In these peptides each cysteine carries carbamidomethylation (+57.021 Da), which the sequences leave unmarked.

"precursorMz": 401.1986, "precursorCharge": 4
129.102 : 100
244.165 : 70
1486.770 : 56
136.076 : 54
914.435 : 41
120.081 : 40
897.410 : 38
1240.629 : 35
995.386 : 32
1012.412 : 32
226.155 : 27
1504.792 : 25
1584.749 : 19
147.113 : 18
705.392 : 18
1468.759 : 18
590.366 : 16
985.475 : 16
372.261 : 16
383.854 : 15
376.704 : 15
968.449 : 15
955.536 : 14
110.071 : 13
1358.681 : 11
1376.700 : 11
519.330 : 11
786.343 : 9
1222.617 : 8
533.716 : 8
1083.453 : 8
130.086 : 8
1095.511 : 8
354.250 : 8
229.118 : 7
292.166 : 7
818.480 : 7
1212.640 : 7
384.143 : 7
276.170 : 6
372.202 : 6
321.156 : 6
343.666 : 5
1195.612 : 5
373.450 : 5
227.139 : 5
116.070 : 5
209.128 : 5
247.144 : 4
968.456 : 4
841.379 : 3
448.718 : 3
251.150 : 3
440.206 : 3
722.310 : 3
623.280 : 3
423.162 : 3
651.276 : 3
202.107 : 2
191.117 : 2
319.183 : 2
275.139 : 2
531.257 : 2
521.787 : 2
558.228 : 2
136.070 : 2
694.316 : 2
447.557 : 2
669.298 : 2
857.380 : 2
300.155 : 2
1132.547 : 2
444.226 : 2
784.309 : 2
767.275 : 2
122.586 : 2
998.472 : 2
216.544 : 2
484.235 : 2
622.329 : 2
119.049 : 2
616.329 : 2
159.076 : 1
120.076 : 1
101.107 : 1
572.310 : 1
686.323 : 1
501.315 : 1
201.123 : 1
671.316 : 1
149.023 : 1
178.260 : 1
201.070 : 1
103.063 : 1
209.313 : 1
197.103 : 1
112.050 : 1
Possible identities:
- KYS[+79.9663]TSHLDAFKPK, 0.95
Modified residues: phosphorylation on S3
Chemical formula: C70H109N18O23P
Mass error: +0.1 ppm
Cleavages seen: 11 of 12
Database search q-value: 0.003
Taxon: Exaiptasia diaphana
Observed mass: 1600.765 Da
Stretches of unproven order: K1-Y2
Marked peaks:
ion	m/z
y1	147.11
y2	244.17
y2²⁺	122.59
y3	372.26
y4	519.33
y5	590.37
y6	705.39
y7	818.48
y8	955.54
y8³⁺	319.18
y9²⁺	521.79
y10²⁺	572.31
b2	292.17
b6	784.31
b8	1012.41
b9	1083.45
y1-H2O	129.10
y1-NH3	130.09
y2-H2O	226.16
y2-NH3	227.14
y3-H2O	354.25
y4-H2O	501.32
y11-H3PO4	1212.64
b2-NH3	275.14
b6-H3PO4	686.32
b6-NH3	767.28
b6-H3PO4²⁺	343.67
b6-NH3²⁺	384.14
b8-H3PO4	914.44
b8-NH3	995.39
b9-H3PO4	985.48
b9-NH3²⁺	533.72
b10-H3PO4	1132.55
a1	101.11
precursor-H3PO4⁴⁺	376.70
int LD-CO	201.12
int LD	229.12
int HL	251.15
int FK	276.17
int LDA	300.16
immonium H	110.07
immonium F	120.08
immonium Y	136.08

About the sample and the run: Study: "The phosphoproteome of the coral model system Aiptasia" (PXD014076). This one is from Exaiptasia diaphana. The sample: material: whole anemones; extract: TiO2 phosphopeptide enrichment after high pH fractionation. Proteolytic enzyme: trypsin. Fragment peaks have been charge-reduced to 1+ wherever their charge could be determined.